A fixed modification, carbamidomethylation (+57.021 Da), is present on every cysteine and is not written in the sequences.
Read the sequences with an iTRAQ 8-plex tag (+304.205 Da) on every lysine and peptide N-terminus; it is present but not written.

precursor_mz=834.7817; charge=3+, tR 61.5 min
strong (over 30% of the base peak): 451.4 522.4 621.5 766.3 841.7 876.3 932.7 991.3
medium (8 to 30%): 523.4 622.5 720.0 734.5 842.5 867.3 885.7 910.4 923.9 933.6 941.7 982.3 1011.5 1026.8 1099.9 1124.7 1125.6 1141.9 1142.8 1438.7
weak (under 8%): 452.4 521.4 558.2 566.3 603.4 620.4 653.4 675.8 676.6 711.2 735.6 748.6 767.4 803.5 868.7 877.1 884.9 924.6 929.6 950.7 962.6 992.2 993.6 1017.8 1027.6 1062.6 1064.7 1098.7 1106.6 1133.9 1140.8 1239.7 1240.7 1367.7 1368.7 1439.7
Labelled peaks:
* 451.4 = y1
* 522.4 = y2
* 621.5 = y3
* 734.5 = y4
* 950.7 = y6
* 1064.7 = y7
* 566.3 = b2
* 653.4 = b3
* 766.3 = b4
* 910.4 = b6
* 1011.5 = b7
* 1124.7 = b8
* 1239.7 = b9
* 620.4 = b9++
* 1367.7 = b10
* 1438.7 = b11
* 720.0 = b11++
* 841.7 = b13++
* 884.9 = b14++
* 941.7 = b15++
* 991.3 = b16++
* 1026.8 = b17++
* 603.4 = y3-H2O
* 803.5 = y5-H2O
* 993.6 = b7-H2O
* 1106.6 = b8-H2O
* 932.7 = b15-H2O++
* 452.4 = y1 M+1
* 523.4 = y2 M+1
* 622.5 = y3 M+1
* 735.6 = y4 M+1
* 767.4 = b4 M+1
* 1125.6 = b8 M+1
* 1240.7 = b9 M+1
* 1368.7 = b10 M+1
* 1439.7 = b11 M+1
Call: TCSIGSTIDQANESIVAK, almost certain
Monoisotopic mass: 2501.3257 Da
Share of listed intensity explained: 73%
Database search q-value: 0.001
Protein: Rac GTPase-activating protein 1 (Racgap1, B2GV02)
Protein positions: 201-218
Observed mass: 2501.323 Da
Stretches of unproven order: T1-C2, G5-S6

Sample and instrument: Sample organism: Rattus rattus. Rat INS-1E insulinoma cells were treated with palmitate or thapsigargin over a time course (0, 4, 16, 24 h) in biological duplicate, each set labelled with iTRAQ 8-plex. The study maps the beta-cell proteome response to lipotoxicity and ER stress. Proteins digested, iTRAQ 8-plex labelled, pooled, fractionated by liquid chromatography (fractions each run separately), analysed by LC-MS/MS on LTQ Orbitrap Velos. Sample conditions: material: INS-1E insulinoma cells; strain: INS-1E. Digestion enzyme: trypsin. Spectra from LTQ Orbitrap Velos, fragmentation method CID. Low-resolution MS/MS; allow 0.5 m/z on fragment masses.